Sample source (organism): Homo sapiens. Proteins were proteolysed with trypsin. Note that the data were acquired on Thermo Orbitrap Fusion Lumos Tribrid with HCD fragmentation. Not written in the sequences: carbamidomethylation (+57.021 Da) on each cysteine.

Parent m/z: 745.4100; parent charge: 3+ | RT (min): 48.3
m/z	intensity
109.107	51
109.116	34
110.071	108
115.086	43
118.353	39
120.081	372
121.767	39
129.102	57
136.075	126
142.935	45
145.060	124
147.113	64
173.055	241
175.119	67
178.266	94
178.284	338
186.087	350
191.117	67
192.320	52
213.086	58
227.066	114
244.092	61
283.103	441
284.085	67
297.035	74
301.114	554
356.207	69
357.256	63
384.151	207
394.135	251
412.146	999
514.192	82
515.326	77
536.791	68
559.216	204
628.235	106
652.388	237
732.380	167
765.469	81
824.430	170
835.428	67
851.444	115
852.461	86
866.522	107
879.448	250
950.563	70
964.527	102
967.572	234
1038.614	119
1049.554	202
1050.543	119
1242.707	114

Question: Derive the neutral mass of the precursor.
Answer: 2233.208 Da, which is the difference m/z − 1.00728 multiplied by 3.

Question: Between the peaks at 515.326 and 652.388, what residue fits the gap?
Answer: The two peaks differ by 137.062; this matches histidine (H), residue mass 137.059.

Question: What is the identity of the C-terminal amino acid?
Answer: Arginine, R.

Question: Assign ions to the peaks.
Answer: [(120.08, "immonium F"), (879.45, "b8"), (652.39, "y5"), (967.57, "y8"), (1049.55, "b10"), (732.38, "b7"), (1038.61, "y9"), (851.44, "b16-H2O++"), (1242.71, "y11"), (110.07, "immonium H"), (866.52, "y7"), (852.46, "y16++"), (765.47, "y6"), (515.33, "y4"), (175.12, "y1")]

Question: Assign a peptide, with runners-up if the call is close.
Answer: RFLNSGGFIGFATTIHQIVR
Match probability: 0.99